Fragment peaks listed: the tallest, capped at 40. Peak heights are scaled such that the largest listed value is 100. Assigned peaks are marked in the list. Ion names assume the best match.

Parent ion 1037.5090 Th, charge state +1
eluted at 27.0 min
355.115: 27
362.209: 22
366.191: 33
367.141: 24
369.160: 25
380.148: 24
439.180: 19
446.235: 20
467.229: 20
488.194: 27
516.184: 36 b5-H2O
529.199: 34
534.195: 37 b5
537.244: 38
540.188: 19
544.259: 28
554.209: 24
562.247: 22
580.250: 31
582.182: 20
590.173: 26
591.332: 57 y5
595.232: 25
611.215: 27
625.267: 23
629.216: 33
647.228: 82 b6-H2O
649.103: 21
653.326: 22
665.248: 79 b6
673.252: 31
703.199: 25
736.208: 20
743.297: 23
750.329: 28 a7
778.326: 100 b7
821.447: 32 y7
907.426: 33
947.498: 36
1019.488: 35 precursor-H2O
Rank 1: SETESMLKI
Confidence: 0.98
Elemental formula: C43H76N10O17S; Monoisotopic mass: 1036.5111 Da; Matched intensity: 38%; Cleavages seen: 5 of 8; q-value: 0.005; Species: Homo sapiens; Neutral mass: 1036.502 Da

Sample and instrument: The biological material was derived from Homo sapiens. Sample details: material: pleural effusion cells; clinical group: epithelioid malignant pleural mesothelioma; extract: HLA class I peptides (W6/32 immunoprecipitation). The analysis was done without digesting the sample with a protease. The mass spectrometer used for acquisition was Bruker Daltonics timsTOF series.